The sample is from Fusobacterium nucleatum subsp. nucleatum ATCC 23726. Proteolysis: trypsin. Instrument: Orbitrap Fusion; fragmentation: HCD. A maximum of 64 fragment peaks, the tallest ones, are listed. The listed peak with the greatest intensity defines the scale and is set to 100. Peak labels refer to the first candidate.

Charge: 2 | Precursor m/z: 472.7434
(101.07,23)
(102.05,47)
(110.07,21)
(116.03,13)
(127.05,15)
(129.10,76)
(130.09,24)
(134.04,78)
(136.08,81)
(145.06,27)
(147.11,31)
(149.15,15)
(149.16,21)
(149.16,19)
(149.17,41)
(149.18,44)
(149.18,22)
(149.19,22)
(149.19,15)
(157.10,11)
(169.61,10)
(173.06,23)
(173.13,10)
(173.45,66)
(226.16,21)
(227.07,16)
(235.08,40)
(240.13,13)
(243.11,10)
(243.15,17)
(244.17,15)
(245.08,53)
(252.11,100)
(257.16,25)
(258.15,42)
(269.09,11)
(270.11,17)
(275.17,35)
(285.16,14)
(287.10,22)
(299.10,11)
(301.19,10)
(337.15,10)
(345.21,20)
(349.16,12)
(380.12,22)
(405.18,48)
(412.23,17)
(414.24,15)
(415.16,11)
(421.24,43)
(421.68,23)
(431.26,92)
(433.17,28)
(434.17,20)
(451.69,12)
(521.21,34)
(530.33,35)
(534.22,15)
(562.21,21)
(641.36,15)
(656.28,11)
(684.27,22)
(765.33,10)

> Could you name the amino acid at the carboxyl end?
Lysine (K).

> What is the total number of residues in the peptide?
9 residues long.

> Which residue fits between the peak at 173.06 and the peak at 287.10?
Gap of 114.04 observed, consistent with residue mass 114.04 for asparagine (N).

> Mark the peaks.
101.07 is imm. Q; 129.10 is y1-H2O; 130.09 is y1-NH3; 145.06 is a2; 147.11 is y1; 173.06 is b2; 257.16 is y2-H2O; 258.15 is y2-NH3; 269.09 is b3-H2O; 275.17 is y2; 285.16 is int. QVG; 287.10 is b3; 414.24 is y4-NH3; 415.16 is b4; 431.26 is y4; 530.33 is y5; 641.36 is y6-NH3

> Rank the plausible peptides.
DGNQVGVQK (0.99)

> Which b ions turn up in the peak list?
b2, b3 and b4.

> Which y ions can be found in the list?
y1, y2, y4 and y5.

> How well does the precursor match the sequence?
Since the calculated m/z is 472.7434, the error works out to -0.1 ppm.

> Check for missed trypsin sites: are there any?
Count: 0.